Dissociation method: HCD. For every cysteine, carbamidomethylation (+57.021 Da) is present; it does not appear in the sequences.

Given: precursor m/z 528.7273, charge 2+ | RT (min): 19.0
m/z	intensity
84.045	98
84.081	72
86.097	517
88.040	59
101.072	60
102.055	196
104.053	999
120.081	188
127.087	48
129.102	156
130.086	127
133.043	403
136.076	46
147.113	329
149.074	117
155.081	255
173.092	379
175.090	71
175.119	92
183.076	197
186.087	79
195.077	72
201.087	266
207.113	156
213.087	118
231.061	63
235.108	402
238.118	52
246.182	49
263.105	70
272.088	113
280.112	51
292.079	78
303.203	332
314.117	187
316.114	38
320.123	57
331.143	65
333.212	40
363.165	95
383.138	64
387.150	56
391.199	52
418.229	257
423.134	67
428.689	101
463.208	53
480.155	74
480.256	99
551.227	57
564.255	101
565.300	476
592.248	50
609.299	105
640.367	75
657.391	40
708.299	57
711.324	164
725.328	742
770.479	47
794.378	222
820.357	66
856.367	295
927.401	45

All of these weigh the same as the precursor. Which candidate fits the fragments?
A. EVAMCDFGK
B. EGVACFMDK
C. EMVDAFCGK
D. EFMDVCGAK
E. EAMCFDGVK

EAMCFDGVK, labeled E. The b and y ion matches total 2 for A, 2 for B, 2 for C, 2 for D and 11 for E.

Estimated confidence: 0.99
Fragment ions: 84.045 [E-H2O immonium], 84.081 [K-NH3 immonium], 88.040 [D immonium], 102.055 [a(1)], 104.053 [M immonium], 120.081 [F immonium], 129.102 [y(1)-H2O], 130.086 [y(1)-NH3], 133.043 [C(cam) immonium], 147.113 [y(1)], 173.092 [a(2)], 183.076 [b(2)-H2O], 201.087 [b(2)], 235.108 [int FD-CO], 246.182 [y(2)], 263.105 [int FD], 292.079 [int MC], 303.203 [y(3)], 314.117 [b(3)-H2O], 320.123 [int FDG], 363.165 [y(6)++], 418.229 [y(4)], 423.134 [int CFD], 428.689 [y(7)++], 480.155 [int CFDG], 565.300 [y(5)], 708.299 [y(6)-NH3], 725.328 [y(6)], 856.367 [y(7)], 927.401 [y(8)]